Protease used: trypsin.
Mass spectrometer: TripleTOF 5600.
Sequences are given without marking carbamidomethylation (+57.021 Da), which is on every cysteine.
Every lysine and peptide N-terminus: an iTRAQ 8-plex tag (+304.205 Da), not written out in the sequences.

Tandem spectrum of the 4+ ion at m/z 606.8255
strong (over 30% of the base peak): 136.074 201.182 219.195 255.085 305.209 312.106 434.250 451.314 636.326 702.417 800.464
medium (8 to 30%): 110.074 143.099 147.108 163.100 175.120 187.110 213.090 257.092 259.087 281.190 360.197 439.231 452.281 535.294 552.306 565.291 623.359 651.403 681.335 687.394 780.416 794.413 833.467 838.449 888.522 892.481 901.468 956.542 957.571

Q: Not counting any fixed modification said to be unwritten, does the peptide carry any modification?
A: No, none to report.

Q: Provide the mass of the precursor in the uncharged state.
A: In daltons, 2423.273, from (m/z − 1.00728) × 4.

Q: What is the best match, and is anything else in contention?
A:
  EMAISEERPVLIEALTYR (almost certain, 99%)

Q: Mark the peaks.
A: 136.074 imm. Y | 175.120 y1 | 305.209 whole tag | 434.250 b1 | 439.231 y3 | 552.306 y4 | 565.291 b2 | 636.326 b3 | 780.416 b11^2 | 838.449 y14^2 | 892.481 b13-H2O^2 | 901.468 b13^2